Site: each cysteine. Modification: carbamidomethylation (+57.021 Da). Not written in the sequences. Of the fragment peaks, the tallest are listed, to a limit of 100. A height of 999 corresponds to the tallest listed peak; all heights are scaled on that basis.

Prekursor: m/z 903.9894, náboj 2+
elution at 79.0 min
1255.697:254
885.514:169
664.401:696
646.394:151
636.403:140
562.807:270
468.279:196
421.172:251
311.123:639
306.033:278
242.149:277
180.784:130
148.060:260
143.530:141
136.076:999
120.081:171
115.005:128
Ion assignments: imm. Y at 136.076, b6 at 664.401, y2 at 311.123, internal LQ at 242.149, b10-H2O 2+ at 562.807, y1 at 148.060, b11 at 1255.697, y3-H2O at 421.172, b4 at 468.279, imm. F at 120.081, b6-H2O at 646.394, a6 at 636.403
Suggested sequence: [Delta:H(2)C(2)]-EKLAPVPFFSLLQYE
Estimated confidence: very weak, 35%
Precursor neutral mass: 1805.964 Da

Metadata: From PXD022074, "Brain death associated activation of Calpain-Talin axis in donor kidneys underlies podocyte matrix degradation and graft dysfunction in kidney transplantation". The sample was prepared from Homo sapiens. The sample: run type: fraction series; material: kidney cortex biopsy, pooled; fraction: gel slice 20. Digestion: trypsin. Spectra from Q Exactive HF.